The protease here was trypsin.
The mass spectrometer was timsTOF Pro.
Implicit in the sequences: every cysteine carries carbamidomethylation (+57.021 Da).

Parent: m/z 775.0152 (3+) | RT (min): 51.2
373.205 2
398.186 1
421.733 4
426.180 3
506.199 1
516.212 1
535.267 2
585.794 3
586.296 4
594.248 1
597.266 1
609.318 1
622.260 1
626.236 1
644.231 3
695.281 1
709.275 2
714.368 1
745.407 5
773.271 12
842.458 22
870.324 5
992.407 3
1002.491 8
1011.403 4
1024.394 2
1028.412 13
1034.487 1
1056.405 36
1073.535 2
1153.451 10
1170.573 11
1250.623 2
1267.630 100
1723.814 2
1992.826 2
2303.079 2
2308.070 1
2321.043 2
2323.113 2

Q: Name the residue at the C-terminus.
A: Residue: lysine (K).

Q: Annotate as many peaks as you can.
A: y5 at 535.267, y7 at 745.407, y7²⁺ at 373.205, y8 at 842.458, y8²⁺ at 421.733, y9 at 1002.491, y10 at 1073.535, y11 at 1170.573, y11²⁺ at 585.794, y12 at 1267.630, b5 at 644.231, b6 at 773.271, b7 at 870.324, b8 at 1056.405, b9 at 1153.451, y12-NH3 at 1250.623, b6-CH4SO at 709.275, b8-CH4SO at 992.407, a8 at 1028.412, int PPAC at 426.180, int PPLETA at 609.318, y11²⁺ M+1 at 586.296

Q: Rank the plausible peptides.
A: M(ox)ETHEEPWPPACPPLETASK, secure, 99%

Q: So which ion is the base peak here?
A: That's y12 at m/z 1267.630, in other words the last 12 residues (PPACPPLETASK), charge 1+.